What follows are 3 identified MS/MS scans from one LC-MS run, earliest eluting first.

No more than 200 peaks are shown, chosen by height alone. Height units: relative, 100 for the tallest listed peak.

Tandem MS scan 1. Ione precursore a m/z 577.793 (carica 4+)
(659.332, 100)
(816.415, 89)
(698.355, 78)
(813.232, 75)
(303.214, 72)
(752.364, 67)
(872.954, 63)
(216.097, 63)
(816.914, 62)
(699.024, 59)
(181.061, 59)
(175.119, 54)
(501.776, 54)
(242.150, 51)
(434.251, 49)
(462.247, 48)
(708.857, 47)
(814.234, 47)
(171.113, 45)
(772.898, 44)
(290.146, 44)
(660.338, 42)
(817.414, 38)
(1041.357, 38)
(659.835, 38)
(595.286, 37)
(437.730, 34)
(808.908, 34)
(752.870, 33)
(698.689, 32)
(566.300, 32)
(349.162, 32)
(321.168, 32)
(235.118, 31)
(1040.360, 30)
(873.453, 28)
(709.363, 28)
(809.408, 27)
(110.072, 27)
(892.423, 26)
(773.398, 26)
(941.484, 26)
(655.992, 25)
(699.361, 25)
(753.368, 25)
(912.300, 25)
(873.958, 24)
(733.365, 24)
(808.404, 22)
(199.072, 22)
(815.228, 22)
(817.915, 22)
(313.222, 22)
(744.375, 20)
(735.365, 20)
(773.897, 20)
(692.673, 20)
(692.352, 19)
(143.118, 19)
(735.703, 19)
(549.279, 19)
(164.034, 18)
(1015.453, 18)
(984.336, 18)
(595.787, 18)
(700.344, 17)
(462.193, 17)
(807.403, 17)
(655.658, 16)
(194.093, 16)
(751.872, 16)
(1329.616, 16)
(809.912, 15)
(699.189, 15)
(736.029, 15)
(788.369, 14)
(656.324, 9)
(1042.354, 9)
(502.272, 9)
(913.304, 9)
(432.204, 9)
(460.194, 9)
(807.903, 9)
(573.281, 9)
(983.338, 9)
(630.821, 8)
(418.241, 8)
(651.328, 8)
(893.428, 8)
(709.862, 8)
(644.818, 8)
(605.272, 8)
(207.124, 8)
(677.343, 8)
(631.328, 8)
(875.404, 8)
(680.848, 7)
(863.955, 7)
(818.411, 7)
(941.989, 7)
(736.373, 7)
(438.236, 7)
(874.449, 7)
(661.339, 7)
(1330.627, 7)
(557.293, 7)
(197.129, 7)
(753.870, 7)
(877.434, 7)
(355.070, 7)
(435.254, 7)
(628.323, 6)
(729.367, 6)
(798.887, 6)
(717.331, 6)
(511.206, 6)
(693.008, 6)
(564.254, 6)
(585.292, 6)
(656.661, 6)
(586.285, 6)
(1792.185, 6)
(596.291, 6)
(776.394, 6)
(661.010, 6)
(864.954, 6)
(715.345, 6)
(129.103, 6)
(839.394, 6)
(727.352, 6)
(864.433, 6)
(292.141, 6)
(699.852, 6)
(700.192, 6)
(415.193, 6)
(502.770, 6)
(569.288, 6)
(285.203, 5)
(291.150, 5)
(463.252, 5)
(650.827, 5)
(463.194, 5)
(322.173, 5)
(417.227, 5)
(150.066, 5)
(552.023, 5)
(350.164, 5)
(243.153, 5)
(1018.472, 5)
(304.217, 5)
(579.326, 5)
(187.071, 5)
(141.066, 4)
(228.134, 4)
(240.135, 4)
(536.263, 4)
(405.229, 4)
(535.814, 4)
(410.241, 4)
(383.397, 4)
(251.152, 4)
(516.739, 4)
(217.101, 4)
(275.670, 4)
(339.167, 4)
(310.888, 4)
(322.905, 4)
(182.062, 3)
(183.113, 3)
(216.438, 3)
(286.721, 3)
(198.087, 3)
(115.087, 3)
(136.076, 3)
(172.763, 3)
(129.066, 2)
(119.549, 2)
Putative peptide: SQGGPHLSGAVGEEIRPSMN(+0.98)RK
Confidence: 99%
Mods: deamidation on N20; Elemental formula: C95H158N32O33S; Share of listed intensity explained: 50%; Bonds covered: 15 of 21; Stretches of unproven order: S1-Q2, G3-P5, I15-R16, P17-S18, R21-K22
Peak labels: 303.214 = y2 +RK, 418.241 = y3 +N(+0.98), 549.279 = y4 +M, 733.365 = y6 +PS, 501.776 = y8^2+ +IR, 566.300 = y9^2+ +E, 630.821 = y10^2+ +E, 659.332 = y11^2+ +G, 708.857 = y12^2+ +V, 744.375 = y13^2+ +A, 772.898 = y14^2+ +G, 816.415 = y15^2+ +S, 872.954 = y16^2+ +L, 941.484 = y17^2+ +H, 698.355 = y20^3+ +GGP, 216.097 = b2 +SQ, 564.254 = b6, 677.343 = b7 +L, 339.167 = b7^2+, 892.423 = b10 +SGA, 129.103 = y1-H2O, 285.203 = y2-H2O, 715.345 = y6-H2O, 557.293 = y9-H2O^2+, 650.827 = y11-NH3^2+, 699.852 = y12-H2O^2+, 700.344 = y12-NH3^2+, 807.403 = y15-H2O^2+, 863.955 = y16-H2O^2+, 864.433 = y16-NH3^2+, 198.087 = b2-H2O, 199.072 = b2-NH3, 875.404 = b10-NH3, 573.281 = p-H2O^4+, 129.066 = internal-GA, 143.118 = internal-AV-CO, 171.113 = internal-AV, 187.071 = internal-GE, 207.124 = internal-PH-CO, 228.134 = internal-GAV, 235.118 = internal-PH, 251.152 = internal-HL, 292.141 = internal-GPH, 349.162 = internal-GGPH, 110.072 = immonium H, 217.101 = b2 13C, 304.217 = y2 13C, 350.164 = internal-GGPH 13C, 631.328 = y10^2+ 13C, 651.328 = y11-NH3^2+ 13C, 659.835 = y11^2+ 13C, 660.338 = y11^2+ 13C2, 698.689 = y20^3+ 13C, 699.024 = y20^3+ 13C2, 699.361 = y20^3+ 13C3, 709.363 = y12^2+ 13C, 709.862 = y12^2+ 13C2, 773.398 = y14^2+ 13C, 773.897 = y14^2+ 13C2, 807.903 = y15-H2O^2+ 13C, 816.914 = y15^2+ 13C, 817.414 = y15^2+ 13C2, 817.915 = y15^2+ 13C3, 873.453 = y16^2+ 13C, 873.958 = y16^2+ 13C2, 893.428 = b10 13C, 941.989 = y17^2+ 13C

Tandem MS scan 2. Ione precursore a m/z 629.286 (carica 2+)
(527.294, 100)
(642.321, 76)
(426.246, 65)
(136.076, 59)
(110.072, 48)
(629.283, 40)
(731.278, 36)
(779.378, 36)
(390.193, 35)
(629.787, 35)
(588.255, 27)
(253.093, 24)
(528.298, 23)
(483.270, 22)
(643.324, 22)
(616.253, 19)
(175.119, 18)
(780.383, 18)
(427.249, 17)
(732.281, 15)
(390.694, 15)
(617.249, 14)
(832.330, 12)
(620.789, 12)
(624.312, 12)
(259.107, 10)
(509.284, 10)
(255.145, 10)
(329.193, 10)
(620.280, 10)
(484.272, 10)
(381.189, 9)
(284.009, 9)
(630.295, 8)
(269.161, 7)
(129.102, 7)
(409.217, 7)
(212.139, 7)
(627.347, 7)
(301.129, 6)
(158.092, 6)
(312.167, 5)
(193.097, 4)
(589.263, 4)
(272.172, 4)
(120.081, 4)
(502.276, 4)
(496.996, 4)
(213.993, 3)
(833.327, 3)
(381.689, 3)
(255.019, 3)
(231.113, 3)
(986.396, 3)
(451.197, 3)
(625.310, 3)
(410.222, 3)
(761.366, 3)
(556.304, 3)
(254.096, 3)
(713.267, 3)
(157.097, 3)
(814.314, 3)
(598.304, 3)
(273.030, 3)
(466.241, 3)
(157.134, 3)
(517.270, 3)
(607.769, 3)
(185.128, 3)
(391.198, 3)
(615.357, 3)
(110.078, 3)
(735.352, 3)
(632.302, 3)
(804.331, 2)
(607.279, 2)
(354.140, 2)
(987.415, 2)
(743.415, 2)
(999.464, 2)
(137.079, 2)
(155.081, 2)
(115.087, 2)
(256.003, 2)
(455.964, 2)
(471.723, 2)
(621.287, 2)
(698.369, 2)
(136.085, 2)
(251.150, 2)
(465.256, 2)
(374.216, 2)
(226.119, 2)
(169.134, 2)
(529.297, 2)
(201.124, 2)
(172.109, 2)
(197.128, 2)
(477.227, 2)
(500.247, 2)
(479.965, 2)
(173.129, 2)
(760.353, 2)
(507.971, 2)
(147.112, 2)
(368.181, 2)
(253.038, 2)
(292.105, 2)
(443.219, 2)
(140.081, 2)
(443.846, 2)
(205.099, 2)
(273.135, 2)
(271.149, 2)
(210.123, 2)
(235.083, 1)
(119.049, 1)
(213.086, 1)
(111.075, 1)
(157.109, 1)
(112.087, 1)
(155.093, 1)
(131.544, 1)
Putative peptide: (-17.03)-QFGYHDTPGPR
Confidence: 99%
Mods: cyclisation to pyroglutamate on the N-terminus; Elemental formula: C57H76N16O17; Share of listed intensity explained: 80%; Bonds covered: 9 of 10; Stretches of unproven order: Q1-F2
Peak labels: 175.119 = y1 +R, 272.172 = y2 +P, 329.193 = y3 +G, 426.246 = y4 +P, 527.294 = y5 +T, 642.321 = y6 +D, 779.378 = y7 +H, 390.193 = y7^2+, 471.723 = y8^2+ +Y, 999.464 = y9 +G, 259.107 = b2 +(-17.03)-QF, 616.253 = b5 +GYH, 731.278 = b6 +D, 832.330 = b7 +T, 986.396 = b9 +PG, 157.109 = y1-H2O, 158.092 = y1-NH3, 255.145 = y2-NH3, 312.167 = y3-NH3, 409.217 = y4-NH3, 509.284 = y5-H2O, 624.312 = y6-H2O, 761.366 = y7-H2O, 381.189 = y7-H2O^2+, 713.267 = b6-H2O, 814.314 = b7-H2O, 231.113 = a2, 588.255 = a5, 804.331 = a7, 620.280 = p-H2O^2+, 629.283 = p^2+, 155.081 = internal-PG, 205.099 = internal-FG, 253.093 = internal-HD, 273.135 = internal-YH-CO, 301.129 = internal-YH, 354.140 = internal-HDT, 451.197 = internal-HDTP, 110.072 = immonium H, 112.087 = immonium R-NH3, 120.081 = immonium F, 136.076 = immonium Y, 111.075 = immonium H 13C, 137.079 = immonium Y 13C, 254.096 = internal-HD 13C, 381.689 = y7-H2O^2+ 13C, 390.694 = y7^2+ 13C, 391.198 = y7^2+ 13C2, 410.222 = y4-NH3 13C, 427.249 = y4 13C, 528.298 = y5 13C, 529.297 = y5 13C2, 589.263 = a5 13C, 625.310 = y6-H2O 13C, 629.787 = p^2+ 13C, 643.324 = y6 13C, 732.281 = b6 13C, 780.383 = y7 13C, 833.327 = b7 13C

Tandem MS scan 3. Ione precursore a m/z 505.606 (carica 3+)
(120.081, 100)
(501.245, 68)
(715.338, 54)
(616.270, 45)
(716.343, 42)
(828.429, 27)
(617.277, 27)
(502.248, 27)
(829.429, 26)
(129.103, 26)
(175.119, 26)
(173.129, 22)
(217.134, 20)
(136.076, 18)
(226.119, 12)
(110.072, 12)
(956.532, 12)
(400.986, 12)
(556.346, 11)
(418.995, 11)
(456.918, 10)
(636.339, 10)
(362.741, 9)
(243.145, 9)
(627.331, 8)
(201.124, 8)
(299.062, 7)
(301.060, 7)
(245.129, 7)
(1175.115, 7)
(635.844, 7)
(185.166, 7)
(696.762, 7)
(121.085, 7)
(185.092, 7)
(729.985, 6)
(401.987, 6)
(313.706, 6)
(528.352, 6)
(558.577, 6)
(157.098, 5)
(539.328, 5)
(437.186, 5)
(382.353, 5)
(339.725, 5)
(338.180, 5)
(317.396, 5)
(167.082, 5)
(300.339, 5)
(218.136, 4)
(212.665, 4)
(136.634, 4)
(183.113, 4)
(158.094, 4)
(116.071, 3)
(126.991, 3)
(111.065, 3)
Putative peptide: FPSLNKLVDYYR
Confidence: 99%
Mods: none; Elemental formula: C72H107N17O19; Share of listed intensity explained: 73%; Bonds covered: 8 of 11; Stretches of unproven order: F1-P2, S3-N5
Peak labels: 175.119 = y1 +R, 338.180 = y2 +Y, 501.245 = y3 +Y, 616.270 = y4 +D, 715.338 = y5 +V, 828.429 = y6 +L, 956.532 = y7 +K, 635.844 = y10^2+ +SLN, 245.129 = b2 +FP, 158.094 = y1-NH3, 627.331 = y10-NH3^2+, 217.134 = a2, 157.098 = internal-PS-CO, 167.082 = internal-PS-H2O, 173.129 = internal-SL-CO, 183.113 = internal-SL-H2O, 185.092 = internal-PS, 201.124 = internal-SL, 243.145 = internal-NK, 120.081 = immonium F, 136.076 = immonium Y, 121.085 = immonium F 13C, 218.136 = a2 13C, 502.248 = y3 13C, 617.277 = y4 13C, 716.343 = y5 13C, 829.429 = y6 13C

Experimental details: Sample origin: Homo sapiens. Digestion protease: trypsin. Precursor fragmentation: HCD.